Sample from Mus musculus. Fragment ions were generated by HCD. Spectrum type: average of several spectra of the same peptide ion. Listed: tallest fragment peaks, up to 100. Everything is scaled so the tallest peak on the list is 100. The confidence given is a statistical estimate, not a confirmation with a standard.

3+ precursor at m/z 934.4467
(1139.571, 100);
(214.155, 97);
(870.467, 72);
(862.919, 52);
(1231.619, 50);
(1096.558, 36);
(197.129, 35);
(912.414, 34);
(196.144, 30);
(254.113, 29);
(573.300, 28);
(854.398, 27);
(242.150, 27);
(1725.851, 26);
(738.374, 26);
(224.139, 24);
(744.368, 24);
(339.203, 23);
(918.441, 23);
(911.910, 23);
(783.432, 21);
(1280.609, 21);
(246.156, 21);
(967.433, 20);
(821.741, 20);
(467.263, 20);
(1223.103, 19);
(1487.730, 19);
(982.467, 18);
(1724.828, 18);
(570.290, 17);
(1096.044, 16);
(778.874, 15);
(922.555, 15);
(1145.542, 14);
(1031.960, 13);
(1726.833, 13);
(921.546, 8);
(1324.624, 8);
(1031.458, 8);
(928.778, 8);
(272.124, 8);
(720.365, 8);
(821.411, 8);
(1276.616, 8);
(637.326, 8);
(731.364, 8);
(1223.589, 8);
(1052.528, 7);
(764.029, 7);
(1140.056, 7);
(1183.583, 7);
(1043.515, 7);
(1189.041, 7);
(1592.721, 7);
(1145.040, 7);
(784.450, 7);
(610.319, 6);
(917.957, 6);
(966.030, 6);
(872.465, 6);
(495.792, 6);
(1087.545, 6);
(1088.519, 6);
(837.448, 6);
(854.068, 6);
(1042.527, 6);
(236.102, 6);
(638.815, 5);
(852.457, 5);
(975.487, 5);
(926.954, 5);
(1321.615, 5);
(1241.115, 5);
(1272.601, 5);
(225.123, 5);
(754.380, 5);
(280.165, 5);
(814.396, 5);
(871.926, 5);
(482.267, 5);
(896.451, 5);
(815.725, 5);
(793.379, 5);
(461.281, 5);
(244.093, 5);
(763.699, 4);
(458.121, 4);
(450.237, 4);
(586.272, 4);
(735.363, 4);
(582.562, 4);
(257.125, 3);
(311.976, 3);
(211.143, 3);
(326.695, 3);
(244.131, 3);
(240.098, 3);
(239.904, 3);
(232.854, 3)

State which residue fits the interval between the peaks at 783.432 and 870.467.
It works out to 87.035, which fits serine (S) (residue mass 87.032).

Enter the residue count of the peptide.
26 residues in total.

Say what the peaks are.
211.14 -> internal IP, 214.16 -> a_2, 224.14 -> b_2-H2O, 225.12 -> b_2-NH3, 242.15 -> b_2, 246.16 -> y_2, 254.11 -> internal PSS-H2O, 257.13 -> internal QQ, 272.12 -> internal PSS, 339.20 -> b_3, 467.26 -> internal PLQQ, 482.27 -> internal PSSPL, 570.29 -> y_11++, 573.30 -> y_5, 610.32 -> b_6, 638.82 -> y_12++, 735.36 -> y_14-H2O++, 744.37 -> y_14++, 778.87 -> y_15-H3PO4++, 783.43 -> y_7, 814.40 -> y_16-H3PO4++, 852.46 -> y_8-H2O, 854.07 -> y_24+++, 862.92 -> y_17-H3PO4++, 870.47 -> y_8, 911.91 -> y_17++, 912.41 -> y_17++ 13C, 926.95 -> y_18-H3PO4++, 928.78 -> precursor-NH3+++, 967.43 -> y_18-NH3++, 1031.46 -> y_19-NH3++, 1031.96 -> y_19-NH3++ 13C, 1042.53 -> y_10, 1043.52 -> y_10 13C, 1096.04 -> y_21-H3PO4++, 1096.56 -> y_21-H3PO4++ 13C, 1139.57 -> y_11, 1145.04 -> y_21++, 1145.54 -> y_21++ 13C, 1231.62 -> y_24-H3PO4++, 1276.62 -> y_12, 1280.61 -> y_24++, 1487.73 -> y_14, 1724.83 -> y_17-H3PO4, 1725.85 -> y_17-H3PO4 13C, 1726.83 -> y_17-H3PO4 13C2

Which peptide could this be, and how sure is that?
#1 QIPSSPLQQPAS[+79.9663]PNHPGDSPLPTEAR (high, 98%)